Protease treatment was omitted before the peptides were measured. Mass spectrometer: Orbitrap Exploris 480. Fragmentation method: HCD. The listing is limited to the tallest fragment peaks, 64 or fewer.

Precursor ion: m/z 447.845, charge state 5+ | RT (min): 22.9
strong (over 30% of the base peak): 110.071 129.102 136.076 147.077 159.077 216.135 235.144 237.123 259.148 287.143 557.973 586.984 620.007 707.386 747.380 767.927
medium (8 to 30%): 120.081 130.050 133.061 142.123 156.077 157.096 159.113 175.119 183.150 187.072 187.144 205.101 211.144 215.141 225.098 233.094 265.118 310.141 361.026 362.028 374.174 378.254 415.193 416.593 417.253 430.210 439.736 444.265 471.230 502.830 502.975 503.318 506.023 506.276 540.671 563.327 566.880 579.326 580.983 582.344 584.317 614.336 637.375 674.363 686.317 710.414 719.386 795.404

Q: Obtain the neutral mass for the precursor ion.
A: Subtract 1.00728 from the m/z and multiply the result by 5: 2234.189 Da.

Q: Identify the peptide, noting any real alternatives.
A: LTYVSHDGDDKKRPVIVHR - 99%

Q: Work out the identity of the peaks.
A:
m/z 110.07: Imm-H
m/z 136.08: Imm-Y
m/z 175.12: y1
m/z 187.14: a2
m/z 215.14: b2
m/z 378.25: y9+++
m/z 416.59: y10+++
m/z 502.83: y8++
m/z 557.97: y14+++
m/z 566.88: y9++
m/z 586.98: y15+++
m/z 620.01: y16+++
m/z 674.36: y17+++
m/z 710.41: y12++
m/z 767.93: y13++